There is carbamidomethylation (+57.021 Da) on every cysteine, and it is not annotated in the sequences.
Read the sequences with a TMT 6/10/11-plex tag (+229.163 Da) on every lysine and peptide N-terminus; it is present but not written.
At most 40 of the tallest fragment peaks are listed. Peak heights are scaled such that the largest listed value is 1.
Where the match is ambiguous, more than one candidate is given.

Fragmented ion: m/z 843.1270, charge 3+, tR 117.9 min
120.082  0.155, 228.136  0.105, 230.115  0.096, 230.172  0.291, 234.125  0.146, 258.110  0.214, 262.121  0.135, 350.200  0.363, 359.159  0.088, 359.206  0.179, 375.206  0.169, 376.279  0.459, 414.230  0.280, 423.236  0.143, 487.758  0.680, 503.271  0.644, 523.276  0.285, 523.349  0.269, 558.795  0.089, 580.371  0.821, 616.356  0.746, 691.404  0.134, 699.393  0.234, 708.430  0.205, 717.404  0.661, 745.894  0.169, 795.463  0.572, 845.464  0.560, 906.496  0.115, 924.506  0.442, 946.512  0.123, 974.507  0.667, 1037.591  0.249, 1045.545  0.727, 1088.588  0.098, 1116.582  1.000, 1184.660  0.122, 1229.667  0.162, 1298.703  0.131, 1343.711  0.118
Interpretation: TGDITQEAAINFLESQGFK
Confidence: confident
Molecular formula: C107[13C]8H181N25[15N]2O36 | Explained intensity: 83% | Cleavages seen: 16 of 18 | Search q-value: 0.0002 | Precursor neutral mass: 2526.359 Da
Fragment assignments: b9 (1116.582); y3 (580.371); b4 (616.356); b8 (1045.545); b7 (974.507); b5 (717.404); b3 (503.271); y5 (795.463); b6 (845.464); y1 (376.279); y6 (924.506); intact tag (230.172); y2 (523.349); y7 (1037.591); b5-H2O (699.393); int QE (258.110); y4 (708.430); int INF (375.206); b10 (1229.667); imm(F) (120.082); int NF-CO (234.125); int NF (262.121); y4-NH3 (691.404); y9 (1298.703); a7 (946.512); y8 (1184.660); b11 (1343.711); y6-H2O (906.496); int IN (228.136); a9 (1088.588); int TQ (230.115); int TQE (359.159)

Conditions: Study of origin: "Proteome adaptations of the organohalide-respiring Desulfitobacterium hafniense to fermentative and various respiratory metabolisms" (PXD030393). Origin (species): Desulfitobacterium hafniense DCB-2. The sample: strain: DCB-2; material: cells; extract: OFF-Gel peptide fraction; fraction: 01. The digesting enzyme was trypsin. Instrument: Orbitrap Fusion Lumos; fragmentation: HCD.